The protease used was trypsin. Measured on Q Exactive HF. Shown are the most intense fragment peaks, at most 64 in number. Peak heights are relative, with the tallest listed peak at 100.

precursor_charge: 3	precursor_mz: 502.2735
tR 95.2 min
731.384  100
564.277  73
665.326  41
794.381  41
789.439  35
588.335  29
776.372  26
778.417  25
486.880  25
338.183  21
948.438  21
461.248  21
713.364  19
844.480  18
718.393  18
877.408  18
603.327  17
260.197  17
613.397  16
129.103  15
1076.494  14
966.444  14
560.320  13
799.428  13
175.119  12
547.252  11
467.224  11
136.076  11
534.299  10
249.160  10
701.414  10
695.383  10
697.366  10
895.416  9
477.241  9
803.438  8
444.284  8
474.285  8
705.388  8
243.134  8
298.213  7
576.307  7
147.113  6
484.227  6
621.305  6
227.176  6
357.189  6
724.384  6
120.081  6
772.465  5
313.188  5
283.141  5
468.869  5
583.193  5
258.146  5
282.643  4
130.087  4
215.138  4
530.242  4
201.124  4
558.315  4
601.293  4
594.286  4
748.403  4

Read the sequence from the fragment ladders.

The precursor ion (m/z 502.2735, charge 3+) has a neutral mass of 1503.799 Da.

y series, C-terminal residue first, counted from water plus a proton (19.018):
y1 175.119: +156.101 = R
y2 338.183: +163.064 = Y
y3 467.224: +129.041 = E
y4 564.277: +97.053 = P
y5 665.326: +101.049 = T
y7 895.416: +230.090 = perhaps E + T, or M + V (order unknown)
Difference between MH+ and the last y ion: 609.39 = residues left unassigned

b series read N-terminus first; origin at a proton (1.007):
b2 227.176: +226.169 = possibly L/I + L/I
b3 298.213: +71.037 = A

b 298.213 plus y 895.416 differs from the neutral mass plus two protons by 312.18 = possibly R + R

So far the sequence reads <gap 226.169>A<gap 312.18><gap 230.090>TPEYR, with masses in place of the unread parts.

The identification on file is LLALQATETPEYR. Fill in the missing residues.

- LL: calculated 226.168, observed 226.169
- LQA: calculated 312.180, observed 312.18
- TE: calculated 230.090, observed 230.090
The whole peptide comes to 1503.793 Da, against 1503.799 measured.

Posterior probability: 99%
Assigned peaks: imm(Y) at 136.076, y1 at 175.119, b2 at 227.176, y4(2+) at 282.643, b3 at 298.213, internal ALQ at 313.188, y2 at 338.183, y3 at 467.224, y4-NH3 at 547.252, y4 at 564.277, y5 at 665.326, y7-H2O at 877.408, y7 at 895.416, y8-H2O at 948.438, y9-H2O at 1076.494